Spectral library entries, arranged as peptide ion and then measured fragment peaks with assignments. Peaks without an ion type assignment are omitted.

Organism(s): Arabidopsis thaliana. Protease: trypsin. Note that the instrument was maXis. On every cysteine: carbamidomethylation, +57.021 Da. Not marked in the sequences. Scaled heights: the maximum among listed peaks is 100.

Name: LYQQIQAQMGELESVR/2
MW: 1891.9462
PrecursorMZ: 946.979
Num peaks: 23
361.216 10 y3
370.211 8 int. QQI
405.216 21 b3
490.265 22 y4
533.268 31 b4
603.346 36 y5
646.355 31 b5
732.375 16 y6
789.407 10 y7
799.905 12 y14-H2O++
808.909 28 y14++
845.448 12 b7
920.453 50 y8
937.968 42 parent-H2O++
973.521 16 b8
1048.508 49 y9
1119.541 30 y10
1120.550 34 y10 isotope
1247.598 100 y11
1290.617 13 b11
1360.701 19 y12
1385.690 8 b12-H2O
1488.757 14 y13
Conf.: 99%

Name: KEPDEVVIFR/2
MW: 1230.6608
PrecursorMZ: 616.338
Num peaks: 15
240.134 8 b2-H2O
305.162 3 y2-NH3
322.186 3 y2
344.145 10 int. DEV
435.272 5 y3
441.196 12 int. PDEV
534.340 17 y4
540.268 8 int. PDEVV
633.410 13 y5
745.427 4 y6-NH3
762.451 16 y6
877.479 16 y7
974.530 100 y8
1085.568 3 y9-H2O
1103.571 12 y9
Conf.: 99%

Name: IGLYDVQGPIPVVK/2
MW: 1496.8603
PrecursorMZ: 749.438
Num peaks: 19
284.195 9 b3
419.266 14 y8++
442.303 42 y4
447.258 7 b4
491.248 6 int. LYDV
544.278 8 b5-H2O
562.285 23 b5
652.439 9 y6
661.352 10 b6
709.462 54 y7
771.390 100 b7-H2O
789.415 10 b7
820.489 12 y8-NH3
837.520 25 y8
926.468 53 b9-NH3
936.588 27 y9
1051.607 30 y10
1056.559 12 b10
1214.681 17 y11
Conf.: 99%

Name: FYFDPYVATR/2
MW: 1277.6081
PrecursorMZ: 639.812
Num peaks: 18
213.086 4 int. DP
233.130 2 int. PY-CO
261.123 4 int. PY
263.102 1 int. FD
283.144 34 a2
311.140 13 b2
347.202 6 y3
353.696 3 y6++
360.193 4 int. PYV
446.270 7 y4
475.218 1 int. DPYV
609.333 5 y5
689.360 4 y6-NH3
706.388 100 y6
804.388 1 y7-NH3
821.414 16 y7
968.486 29 y8
1131.549 2 y9
Conf.: 99%